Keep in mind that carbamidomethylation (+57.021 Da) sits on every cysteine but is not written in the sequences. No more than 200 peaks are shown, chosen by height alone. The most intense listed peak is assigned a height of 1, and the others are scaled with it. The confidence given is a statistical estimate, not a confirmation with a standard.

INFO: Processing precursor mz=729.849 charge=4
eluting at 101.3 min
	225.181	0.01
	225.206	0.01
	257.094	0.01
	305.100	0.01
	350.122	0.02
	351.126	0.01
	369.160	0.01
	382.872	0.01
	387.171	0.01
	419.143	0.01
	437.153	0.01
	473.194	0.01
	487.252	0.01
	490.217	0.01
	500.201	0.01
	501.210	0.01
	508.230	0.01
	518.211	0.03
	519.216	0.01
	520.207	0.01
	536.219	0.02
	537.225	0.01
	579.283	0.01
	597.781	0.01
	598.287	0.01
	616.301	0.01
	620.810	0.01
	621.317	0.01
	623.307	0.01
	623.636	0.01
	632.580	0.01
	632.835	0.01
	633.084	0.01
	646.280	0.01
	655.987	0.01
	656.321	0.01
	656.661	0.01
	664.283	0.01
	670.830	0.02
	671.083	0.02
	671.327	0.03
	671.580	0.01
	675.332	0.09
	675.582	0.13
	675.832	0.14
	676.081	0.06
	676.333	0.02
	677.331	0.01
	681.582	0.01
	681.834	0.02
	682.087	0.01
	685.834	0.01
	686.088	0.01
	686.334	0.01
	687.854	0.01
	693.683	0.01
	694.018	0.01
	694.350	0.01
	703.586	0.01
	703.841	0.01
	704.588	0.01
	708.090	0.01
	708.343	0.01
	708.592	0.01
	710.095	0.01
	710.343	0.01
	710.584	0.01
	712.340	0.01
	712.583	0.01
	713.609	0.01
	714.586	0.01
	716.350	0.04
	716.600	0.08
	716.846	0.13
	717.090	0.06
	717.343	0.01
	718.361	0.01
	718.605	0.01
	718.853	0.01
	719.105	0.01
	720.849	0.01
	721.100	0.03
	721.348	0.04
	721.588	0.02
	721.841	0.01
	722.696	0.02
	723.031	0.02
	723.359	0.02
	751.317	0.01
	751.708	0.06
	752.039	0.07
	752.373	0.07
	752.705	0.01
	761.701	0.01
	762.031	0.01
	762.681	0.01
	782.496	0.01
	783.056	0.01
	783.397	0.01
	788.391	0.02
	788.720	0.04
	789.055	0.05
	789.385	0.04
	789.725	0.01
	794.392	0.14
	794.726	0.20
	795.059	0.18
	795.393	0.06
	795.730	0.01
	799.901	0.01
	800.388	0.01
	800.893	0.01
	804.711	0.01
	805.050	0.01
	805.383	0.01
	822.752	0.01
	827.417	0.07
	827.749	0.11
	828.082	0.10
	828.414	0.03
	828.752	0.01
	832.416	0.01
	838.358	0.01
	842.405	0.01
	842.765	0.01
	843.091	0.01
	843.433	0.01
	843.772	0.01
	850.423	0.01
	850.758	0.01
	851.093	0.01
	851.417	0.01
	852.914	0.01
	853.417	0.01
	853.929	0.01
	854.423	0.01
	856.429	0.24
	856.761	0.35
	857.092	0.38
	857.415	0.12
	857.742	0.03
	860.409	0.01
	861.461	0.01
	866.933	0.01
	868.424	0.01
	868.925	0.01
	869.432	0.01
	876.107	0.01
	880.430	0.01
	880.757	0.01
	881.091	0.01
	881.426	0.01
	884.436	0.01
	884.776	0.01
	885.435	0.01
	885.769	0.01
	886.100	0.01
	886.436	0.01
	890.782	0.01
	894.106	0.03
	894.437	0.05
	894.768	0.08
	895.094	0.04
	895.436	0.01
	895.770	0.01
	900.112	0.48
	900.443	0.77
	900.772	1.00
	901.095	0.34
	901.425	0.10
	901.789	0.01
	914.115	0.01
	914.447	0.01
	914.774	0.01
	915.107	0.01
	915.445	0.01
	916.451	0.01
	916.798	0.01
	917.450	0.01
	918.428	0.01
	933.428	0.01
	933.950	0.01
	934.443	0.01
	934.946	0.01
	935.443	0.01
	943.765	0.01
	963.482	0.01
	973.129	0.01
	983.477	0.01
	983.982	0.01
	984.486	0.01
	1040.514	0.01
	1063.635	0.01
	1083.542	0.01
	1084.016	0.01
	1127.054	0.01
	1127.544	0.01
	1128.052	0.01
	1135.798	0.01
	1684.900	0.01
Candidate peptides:
#1 SMMSVQSSLVMHPIYTYGSEEQRQK | 0.90
Elemental formula: C124H198N34O41S3 | Backbone bonds with an ion: 13 of 24 | Organism: Mus musculus | Precursor neutral mass: 2915.367 Da
Ion assignments: [(350.122, "b3"), (351.126, "b3+i"), (419.143, "b4-18"), (437.153, "b4"), (508.230, "a5"), (518.211, "b5-18"), (519.216, "b5-18+i"), (536.219, "b5"), (537.225, "b5+i"), (579.283, "y14(3+)"), (646.280, "b6-18"), (655.987, "y16(3+)"), (656.321, "y16(3+)+i"), (656.661, "y16(3+)+2i"), (664.283, "b6"), (675.332, "y23(4+)"), (675.582, "y23(4+)+i"), (675.832, "y23(4+)+2i"), (676.081, "y23(4+)+3i"), (685.834, "y11-18(2+)"), (686.334, "y11-18(2+)+i"), (693.683, "y17(3+)"), (694.018, "y17(3+)+i"), (694.350, "y17(3+)+2i"), (708.090, "y24(4+)"), (708.343, "b13(2+)"), (722.696, "y18(3+)"), (723.031, "y18(3+)+i"), (723.359, "y18(3+)+2i"), (751.317, "b7"), (751.708, "y19(3+)"), (752.039, "y19(3+)+i"), (752.373, "y19(3+)+2i"), (752.705, "y19(3+)+3i"), (794.392, "y20(3+)"), (794.726, "y20(3+)+i"), (795.059, "y20(3+)+2i"), (795.393, "y20(3+)+3i"), (799.901, "y13(2+)"), (800.388, "y6-17"), (827.417, "y21(3+)"), (827.749, "y21(3+)+i"), (828.082, "y21(3+)+2i"), (828.414, "y21(3+)+3i"), (838.358, "b8"), (856.429, "y22(3+)"), (856.761, "y22(3+)+i"), (857.092, "y22(3+)+2i"), (868.424, "y14(2+)"), (868.925, "y14(2+)+i"), (869.432, "y14(2+)+2i"), (900.112, "y23(3+)"), (900.443, "y23(3+)+i"), (900.772, "y23(3+)+2i"), (933.428, "b9-18"), (933.950, "y15(2+)"), (983.477, "y16(2+)"), (983.982, "y16(2+)+i"), (984.486, "y16(2+)+2i"), (1083.542, "y18(2+)"), (1127.054, "y19(2+)")]

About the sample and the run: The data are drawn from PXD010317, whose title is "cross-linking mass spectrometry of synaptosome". Origin (species): Mus musculus. Conditions of this sample: run type: fraction series; strain: C57BL/6; material: cerebellum; extract: synaptosome fraction; treatment: DSSO cross-linking; fraction: SCX fraction 17. Protein digestion was performed with trypsin. The mass spectrometer used was LTQ Orbitrap Elite, with CID as the fragmentation method.